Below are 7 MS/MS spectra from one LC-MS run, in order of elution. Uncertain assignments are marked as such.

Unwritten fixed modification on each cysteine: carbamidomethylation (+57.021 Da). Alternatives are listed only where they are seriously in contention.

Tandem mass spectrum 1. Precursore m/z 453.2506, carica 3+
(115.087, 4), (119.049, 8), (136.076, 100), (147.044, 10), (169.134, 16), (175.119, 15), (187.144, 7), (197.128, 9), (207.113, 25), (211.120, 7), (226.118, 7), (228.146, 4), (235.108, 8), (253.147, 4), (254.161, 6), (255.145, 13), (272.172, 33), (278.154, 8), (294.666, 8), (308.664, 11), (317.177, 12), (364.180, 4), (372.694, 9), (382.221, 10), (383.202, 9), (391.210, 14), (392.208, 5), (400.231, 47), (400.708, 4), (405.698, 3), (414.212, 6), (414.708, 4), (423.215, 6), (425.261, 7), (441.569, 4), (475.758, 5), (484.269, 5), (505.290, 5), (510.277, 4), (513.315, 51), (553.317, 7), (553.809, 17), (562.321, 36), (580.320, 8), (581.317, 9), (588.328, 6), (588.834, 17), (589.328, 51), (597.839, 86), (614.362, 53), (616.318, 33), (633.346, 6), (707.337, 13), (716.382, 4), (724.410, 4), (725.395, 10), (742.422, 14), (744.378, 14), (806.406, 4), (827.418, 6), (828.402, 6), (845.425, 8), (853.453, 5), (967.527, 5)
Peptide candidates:
1) YARPQQTIQPR - 99%
Matched peaks: 136.076 = Imm-Y; 597.839 = y10++; 614.362 = y5; 513.315 = y4; 589.328 = y10-NH3++; 400.231 = y3; 562.321 = y9++; 616.318 = b5; 272.172 = y2; 207.113 = a2; 588.834 = y10-H2O++; 553.809 = y9-NH3++; 175.119 = y1; 742.422 = y6; 744.378 = b6; 391.210 = b3; 255.145 = y2-NH3; 308.664 = b5++; 725.395 = y6-NH3; 382.221 = y3-H2O; 383.202 = y3-NH3; 372.694 = b6++; 235.108 = b2; 845.425 = b7; 553.317 = y9-H2O++; 226.118 = int. PQ; 254.161 = y2-H2O; 423.215 = b7++; 588.328 = a5; 828.402 = b7-NH3; 414.212 = b7-H2O++; 827.418 = b7-H2O; 967.527 = y8; 475.758 = y8-NH3++; 484.269 = y8++; 853.453 = y7-NH3; 716.382 = a6; 414.708 = b7-NH3++; 228.146 = int. AR; 724.410 = y6-H2O; 510.277 = int. RPQQ; 364.180 = b6-NH3++

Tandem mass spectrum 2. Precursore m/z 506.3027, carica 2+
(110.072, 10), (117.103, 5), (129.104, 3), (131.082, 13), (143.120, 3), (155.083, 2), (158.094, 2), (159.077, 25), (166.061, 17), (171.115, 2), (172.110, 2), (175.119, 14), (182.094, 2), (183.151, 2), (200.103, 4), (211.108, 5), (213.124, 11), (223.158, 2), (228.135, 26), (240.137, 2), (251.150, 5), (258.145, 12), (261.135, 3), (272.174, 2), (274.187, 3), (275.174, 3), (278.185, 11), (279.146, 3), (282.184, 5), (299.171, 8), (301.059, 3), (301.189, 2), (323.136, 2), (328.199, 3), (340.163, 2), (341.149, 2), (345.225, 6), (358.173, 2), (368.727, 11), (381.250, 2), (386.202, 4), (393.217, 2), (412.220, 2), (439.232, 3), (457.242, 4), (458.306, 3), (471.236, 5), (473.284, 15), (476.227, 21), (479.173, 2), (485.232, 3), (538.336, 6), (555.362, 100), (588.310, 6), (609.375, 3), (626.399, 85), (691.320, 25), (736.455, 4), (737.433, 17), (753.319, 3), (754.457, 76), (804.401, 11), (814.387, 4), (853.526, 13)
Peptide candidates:
1) SAVQAPLAVR - 99%
Matched peaks: 555.362 = y5; 626.399 = y6; 754.457 = y7; 228.135 = int. VQ; 159.077 = b2; 737.433 = y7-NH3; 175.119 = y1; 853.526 = y8; 131.082 = a2; 258.145 = b3; 278.185 = y5++; 299.171 = int. AVQ; 345.225 = y3; 538.336 = y5-NH3; 282.184 = int. APL; 457.242 = b5; 200.103 = int. QA; 386.202 = b4; 328.199 = y3-NH3; 458.306 = y4; 274.187 = y2; 143.120 = int. AV-CO; 439.232 = b5-H2O; 609.375 = y6-NH3; 172.110 = int. QA-CO; 171.115 = int. AV; 158.094 = y1-NH3; 240.137 = b3-H2O; 381.250 = int. PLAV

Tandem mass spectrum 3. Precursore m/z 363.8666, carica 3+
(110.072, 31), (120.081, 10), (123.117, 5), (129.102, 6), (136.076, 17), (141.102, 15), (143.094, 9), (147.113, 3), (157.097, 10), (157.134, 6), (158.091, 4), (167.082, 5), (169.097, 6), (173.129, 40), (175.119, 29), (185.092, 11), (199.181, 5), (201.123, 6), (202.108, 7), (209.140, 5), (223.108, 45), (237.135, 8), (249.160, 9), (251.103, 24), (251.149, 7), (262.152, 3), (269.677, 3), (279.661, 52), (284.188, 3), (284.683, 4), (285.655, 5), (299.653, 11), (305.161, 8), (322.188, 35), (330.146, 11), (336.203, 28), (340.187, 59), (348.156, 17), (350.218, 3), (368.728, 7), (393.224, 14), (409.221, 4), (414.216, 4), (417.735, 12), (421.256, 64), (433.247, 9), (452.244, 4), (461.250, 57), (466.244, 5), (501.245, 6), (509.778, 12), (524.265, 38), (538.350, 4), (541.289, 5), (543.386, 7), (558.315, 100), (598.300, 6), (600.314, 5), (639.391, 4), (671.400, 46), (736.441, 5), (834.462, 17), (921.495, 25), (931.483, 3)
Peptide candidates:
1) APSYIHVFR - 99%
Matched peaks: 558.315 = y4; 421.256 = y3; 340.187 = y8+++; 461.250 = y7++; 279.661 = y4++; 671.400 = y5; 223.108 = int. SY-CO; 322.188 = y2; 110.072 = Imm-H; 175.119 = y1; 336.203 = y5++; 921.495 = y7; 251.103 = int. SY; 348.156 = int. PSY; 136.076 = Imm-Y; 834.462 = y6; 141.102 = a2; 417.735 = y6++; 509.778 = y8++; 185.092 = int. PS; 330.146 = int. PSY-H2O; 157.097 = int. PS-CO; 120.081 = Imm-F; 305.161 = y2-NH3; 237.135 = int. HV; 251.149 = int. IH; 169.097 = b2; 501.245 = int. SYIH; 598.300 = int. PSYIH; 167.082 = int. PS-H2O; 541.289 = y4-NH3; 209.140 = int. HV-CO; 452.244 = y7-H2O++; 158.091 = y1-NH3; 414.216 = int. YIH; 409.221 = y6-NH3++; 350.218 = int. IHV

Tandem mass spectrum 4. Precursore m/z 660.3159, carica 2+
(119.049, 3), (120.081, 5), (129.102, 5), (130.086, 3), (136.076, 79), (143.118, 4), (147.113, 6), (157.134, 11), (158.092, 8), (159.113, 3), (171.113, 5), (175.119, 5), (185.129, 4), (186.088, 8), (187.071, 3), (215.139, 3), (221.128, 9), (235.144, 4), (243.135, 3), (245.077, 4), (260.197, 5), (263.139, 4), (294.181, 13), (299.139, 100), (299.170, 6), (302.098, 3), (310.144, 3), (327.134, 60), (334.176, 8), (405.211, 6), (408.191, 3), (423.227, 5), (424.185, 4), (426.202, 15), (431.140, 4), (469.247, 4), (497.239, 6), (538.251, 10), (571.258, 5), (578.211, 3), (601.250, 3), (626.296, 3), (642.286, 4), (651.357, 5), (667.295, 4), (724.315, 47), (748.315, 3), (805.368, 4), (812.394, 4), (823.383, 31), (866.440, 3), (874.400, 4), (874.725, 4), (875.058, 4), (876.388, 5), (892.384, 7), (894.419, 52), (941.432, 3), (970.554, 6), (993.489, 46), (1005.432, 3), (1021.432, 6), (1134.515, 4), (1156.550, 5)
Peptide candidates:
1) YYVAVGEDEFK - 99%
Matched peaks: 299.139 = a2; 136.076 = Imm-Y; 327.134 = b2; 894.419 = y8; 724.315 = y6; 993.489 = y9; 823.383 = y7; 426.202 = b3; 294.181 = y2; 538.251 = y4; 334.176 = int. YVA; 147.113 = y1; 497.239 = b4; 405.211 = y3-H2O; 129.102 = y1-H2O; 1156.550 = y10; 423.227 = y3; 120.081 = Imm-F; 171.113 = int. VA; 667.295 = y5; 805.368 = y7-H2O; 431.140 = int. GEDE; 469.247 = a4; 235.144 = int. YV-CO; 263.139 = int. YV; 245.077 = int. ED; 143.118 = int. VA-CO; 302.098 = int. GED; 130.086 = y1-NH3; 187.071 = int. GE; 408.191 = b3-H2O

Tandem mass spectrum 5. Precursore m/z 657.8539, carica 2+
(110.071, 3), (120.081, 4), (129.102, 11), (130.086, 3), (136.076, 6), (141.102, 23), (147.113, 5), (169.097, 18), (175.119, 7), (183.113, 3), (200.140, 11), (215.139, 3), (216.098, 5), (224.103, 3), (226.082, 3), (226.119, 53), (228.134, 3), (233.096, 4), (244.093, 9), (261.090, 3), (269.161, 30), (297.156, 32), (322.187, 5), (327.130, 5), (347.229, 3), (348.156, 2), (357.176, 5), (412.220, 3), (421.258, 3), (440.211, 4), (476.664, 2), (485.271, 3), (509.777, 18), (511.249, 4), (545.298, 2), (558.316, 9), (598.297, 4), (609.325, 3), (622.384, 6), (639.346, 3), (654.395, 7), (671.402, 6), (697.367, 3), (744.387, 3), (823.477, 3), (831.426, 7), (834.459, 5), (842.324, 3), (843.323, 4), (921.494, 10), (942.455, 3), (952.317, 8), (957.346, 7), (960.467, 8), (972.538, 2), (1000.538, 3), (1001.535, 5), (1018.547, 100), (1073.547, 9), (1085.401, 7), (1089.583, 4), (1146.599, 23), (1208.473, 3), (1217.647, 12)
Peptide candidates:
1) PAGAPSYIHVFR - 99%
Matched peaks: 1018.547 = y8; 226.119 = b3; 297.156 = b4; 269.161 = a4; 141.102 = a2; 1146.599 = y10; 169.097 = b2; 509.777 = y8++; 1217.647 = y11; 921.494 = y7; 558.316 = y4; 175.119 = y1; 671.402 = y5; 136.076 = Imm-Y; 834.459 = y6; 322.187 = y2; 1089.583 = y9; 120.081 = Imm-F; 598.297 = int. PSYIH; 1000.538 = y8-H2O; 697.367 = int. PSYIHV; 421.258 = y3; 609.325 = y11++; 110.071 = Imm-H; 348.156 = int. PSY; 545.298 = y9++

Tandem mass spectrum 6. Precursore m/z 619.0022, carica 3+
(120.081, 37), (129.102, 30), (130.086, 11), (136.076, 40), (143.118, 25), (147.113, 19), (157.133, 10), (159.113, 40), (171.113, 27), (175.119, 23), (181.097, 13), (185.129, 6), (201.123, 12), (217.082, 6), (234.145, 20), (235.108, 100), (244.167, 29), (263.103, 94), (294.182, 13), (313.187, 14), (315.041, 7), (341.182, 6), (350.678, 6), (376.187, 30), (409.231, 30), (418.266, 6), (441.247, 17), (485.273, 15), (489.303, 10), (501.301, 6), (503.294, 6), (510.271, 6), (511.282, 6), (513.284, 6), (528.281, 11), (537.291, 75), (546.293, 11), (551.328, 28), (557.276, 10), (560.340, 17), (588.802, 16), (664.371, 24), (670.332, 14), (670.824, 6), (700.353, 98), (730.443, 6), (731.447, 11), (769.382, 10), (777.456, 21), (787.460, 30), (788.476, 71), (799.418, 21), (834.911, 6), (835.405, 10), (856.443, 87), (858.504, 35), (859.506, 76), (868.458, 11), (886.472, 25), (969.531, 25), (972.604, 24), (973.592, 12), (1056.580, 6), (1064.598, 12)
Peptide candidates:
1) PTLSFPSGVIGVYGAPHR - 90%
Matched peaks: 700.353 = y6; 856.443 = y8; 537.291 = y5; 136.076 = Imm-Y; 120.081 = Imm-F; 409.231 = y3; 171.113 = a2; 886.472 = b9; 969.531 = y9; 175.119 = y1; 799.418 = y7; 485.273 = y9++; 294.182 = b3-H2O; 181.097 = b2-H2O; 868.458 = b9-H2O; 528.281 = b5-H2O; 546.293 = b5; 769.382 = b8-H2O; 350.678 = y6++; 1056.580 = b11; 341.182 = int. PSGV

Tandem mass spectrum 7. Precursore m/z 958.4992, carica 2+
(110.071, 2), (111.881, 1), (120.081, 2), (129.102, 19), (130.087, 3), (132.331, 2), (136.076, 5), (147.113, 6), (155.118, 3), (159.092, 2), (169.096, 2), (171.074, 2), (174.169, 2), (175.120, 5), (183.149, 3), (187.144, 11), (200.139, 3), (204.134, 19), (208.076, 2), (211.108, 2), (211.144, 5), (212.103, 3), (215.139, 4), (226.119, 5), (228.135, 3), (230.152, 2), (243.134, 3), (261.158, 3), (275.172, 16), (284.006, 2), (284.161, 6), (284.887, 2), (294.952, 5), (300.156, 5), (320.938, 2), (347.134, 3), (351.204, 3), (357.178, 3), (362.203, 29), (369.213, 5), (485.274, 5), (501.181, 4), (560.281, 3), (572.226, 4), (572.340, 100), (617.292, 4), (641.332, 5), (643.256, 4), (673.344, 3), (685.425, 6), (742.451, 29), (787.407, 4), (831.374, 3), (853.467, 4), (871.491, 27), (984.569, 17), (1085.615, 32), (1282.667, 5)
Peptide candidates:
1) [+42.0106]-GAVCKLCTLEGLPLSAGK - 75%
2) GAVCK[+42.0106]LCTLEGLPLSAGK - 15%
Matched peaks for the leading candidate: 572.340 = y6; 1085.615 = y11; 742.451 = y8; 362.203 = y4; 871.491 = y9; 204.134 = y2; 129.102 = y1-H2O; 984.569 = y10; 275.172 = y3; 187.144 = int. TL-CO; 147.113 = y1; 685.425 = y7; 300.156 = int. LEG; 211.144 = int. LP; 369.213 = int. PLSA; 215.139 = int. TL; 853.467 = y9-H2O; 831.374 = b7; 130.087 = y1-NH3; 183.149 = int. LP-CO; 243.134 = int. LE; 171.074 = b2

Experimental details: The sample originates from Homo sapiens. The method of fragmentation was HCD.